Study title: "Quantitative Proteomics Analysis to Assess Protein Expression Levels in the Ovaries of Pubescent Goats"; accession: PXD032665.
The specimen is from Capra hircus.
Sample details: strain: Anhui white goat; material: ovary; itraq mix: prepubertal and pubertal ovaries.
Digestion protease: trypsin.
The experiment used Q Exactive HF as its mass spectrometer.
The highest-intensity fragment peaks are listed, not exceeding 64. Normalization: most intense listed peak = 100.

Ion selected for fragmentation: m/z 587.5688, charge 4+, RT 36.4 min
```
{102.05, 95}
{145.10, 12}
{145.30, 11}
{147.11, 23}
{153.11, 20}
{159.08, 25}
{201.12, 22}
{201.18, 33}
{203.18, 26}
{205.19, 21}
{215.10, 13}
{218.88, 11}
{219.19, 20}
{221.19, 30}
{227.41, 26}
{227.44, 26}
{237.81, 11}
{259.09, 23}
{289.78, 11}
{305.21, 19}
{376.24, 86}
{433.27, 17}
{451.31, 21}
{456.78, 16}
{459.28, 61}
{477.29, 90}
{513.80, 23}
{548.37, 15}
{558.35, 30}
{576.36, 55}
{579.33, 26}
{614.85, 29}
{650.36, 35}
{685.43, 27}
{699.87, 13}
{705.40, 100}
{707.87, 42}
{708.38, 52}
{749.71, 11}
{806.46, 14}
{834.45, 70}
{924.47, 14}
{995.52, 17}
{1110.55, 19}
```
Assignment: (itraq8)-ATVEEVDAAMNARPHK(itraq8) (0.99)
Modifications: an iTRAQ 8-plex tag on the N-terminus and an iTRAQ 8-plex tag on K16 | Calculated monoisotopic mass: 2346.2575 Da | Precursor mass error: -4.9 ppm | Share of listed intensity explained: 69% | Bond coverage: 13 of 15 | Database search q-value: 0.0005 | Order not fixed by the main ion series: A12-R13, P14-H15
Fragment assignments:
m/z 102.05: imm E
m/z 201.12: int TV
m/z 259.09: int EE
m/z 305.21: tag ion
m/z 376.24: b1
m/z 451.31: y1
m/z 456.78: y5++
m/z 459.28: b2-H2O
m/z 477.29: b2
m/z 513.80: y6++
m/z 548.37: a3
m/z 558.35: b3-H2O
m/z 576.36: b3
m/z 579.33: y7++
m/z 614.85: y8++
m/z 650.36: y9++
m/z 685.43: y3
m/z 705.40: b4
m/z 707.87: y10++
m/z 708.38: y10++ isotope
m/z 834.45: b5